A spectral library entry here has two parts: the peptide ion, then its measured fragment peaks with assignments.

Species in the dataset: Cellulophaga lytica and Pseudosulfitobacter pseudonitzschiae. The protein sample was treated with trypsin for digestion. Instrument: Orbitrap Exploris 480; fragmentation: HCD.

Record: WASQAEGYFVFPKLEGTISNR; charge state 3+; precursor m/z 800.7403
1507.827;11 <y13+>
1360.759;19 <y12+>
1261.690;44 <y11+>
1114.622;100 <y10+>
1107.572;31 <y20++>
1073.032;32
1072.052;69 <y19++>
1063.532;9 <y19-NH3++>
1057.572;32
1029.518;10
1028.531;18 <y18++>
1020.018;16 <y18-NH3++>
964.501;63 <y17++>
928.982;41 <y16++>
889.476;22 <y8+>
864.464;50 <y15++>
836.460;9
835.946;11 <y14++>
795.066;14 <parent-NH3+++>
789.396;11
776.390;25 <y7+>
754.422;19 <y13++>
647.348;23 <y6+>
631.351;24 <y11++>
557.815;40 <y10++>
368.162;8 <internal GYF>
345.156;15 <b3+>
287.135;9 <internal ASQ>
261.091;9
258.124;44 <b2+>
241.098;18
230.129;44 <a2+>
226.155;12 <internal PK>
216.098;17 <internal SQ>
213.103;13
170.060;17
159.092;62 <W immonium>
158.096;17
130.065;31
120.081;16 <F immonium>
P(correct): 99%

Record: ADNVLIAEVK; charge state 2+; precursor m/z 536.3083
1011.541;7
1000.568;5 <y9+>
885.542;17 <y8+>
822.410;4
771.498;18 <y7+>
682.416;4
672.429;100 <y6+>
660.367;6
559.345;55 <y5+>
526.324;5
496.241;4 <b5-NH3+>
468.245;13
446.261;35 <y4+>
427.255;12 <internal LIAE>
413.240;8 <internal IAEV>
400.183;14 <b4+>
375.225;9 <y3+>
372.188;21 <a4+>
357.214;7 <y3-H2O+>
355.161;9
354.177;4
337.150;10
329.145;4 <internal DNV>
327.203;4 <internal NVL>
314.171;8 <internal IAE>
301.114;42 <b3+>
300.155;4 <internal AEV>
246.181;20 <y2+>
230.077;9 <internal DN>
221.129;4
214.118;6 <internal NV>
201.087;4 <internal AE>
187.071;19 <b2+>
186.124;17 <internal NV-CO>
159.076;11 <a2+>
147.113;11 <y1+>
141.066;9
136.076;4
130.086;4 <y1-NH3+>
129.102;9 <y1-H2O+>
P(correct): 99%